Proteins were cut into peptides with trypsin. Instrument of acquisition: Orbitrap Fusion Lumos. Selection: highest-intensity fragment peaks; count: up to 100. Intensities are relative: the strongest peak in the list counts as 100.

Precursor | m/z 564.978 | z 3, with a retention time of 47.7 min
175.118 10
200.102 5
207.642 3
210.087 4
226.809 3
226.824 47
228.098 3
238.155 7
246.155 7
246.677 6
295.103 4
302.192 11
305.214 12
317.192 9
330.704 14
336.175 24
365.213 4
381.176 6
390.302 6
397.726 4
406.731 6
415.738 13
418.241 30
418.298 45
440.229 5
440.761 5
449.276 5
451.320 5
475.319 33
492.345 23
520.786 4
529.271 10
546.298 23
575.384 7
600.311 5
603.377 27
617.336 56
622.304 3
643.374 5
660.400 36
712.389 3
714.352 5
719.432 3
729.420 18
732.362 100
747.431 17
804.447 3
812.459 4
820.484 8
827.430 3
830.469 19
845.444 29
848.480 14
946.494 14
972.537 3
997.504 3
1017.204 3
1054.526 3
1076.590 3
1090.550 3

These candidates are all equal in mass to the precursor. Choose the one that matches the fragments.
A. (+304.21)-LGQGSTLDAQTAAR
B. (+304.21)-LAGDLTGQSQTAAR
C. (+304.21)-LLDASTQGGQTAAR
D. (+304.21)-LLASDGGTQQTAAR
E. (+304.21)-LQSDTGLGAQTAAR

A; (+304.21)-LGQGSTLDAQTAAR. Matched b and y fragment ions: 17 for A, 6 for B, 6 for C, 6 for D and 8 for E.

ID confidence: almost certain, 99%
Annotation:
y1	175.118
int(AQ)	200.102
y2	246.155
cleaved tag	305.214
y3	317.192
a1	390.302
y4	418.241
b1	418.298
b2	475.319
y5-NH3	529.271
y5	546.298
a3	575.384
y6-NH3	600.311
b3	603.377
y6	617.336
b4-NH3	643.374
b4	660.400
y7-H2O	714.352
a5	719.432
b5-H2O	729.420
y7	732.362
b5	747.431
a6	820.484
y8-H2O	827.430
b6-H2O	830.469
y8	845.444
b6	848.480
y9	946.494
b8	1076.590
y11	1090.550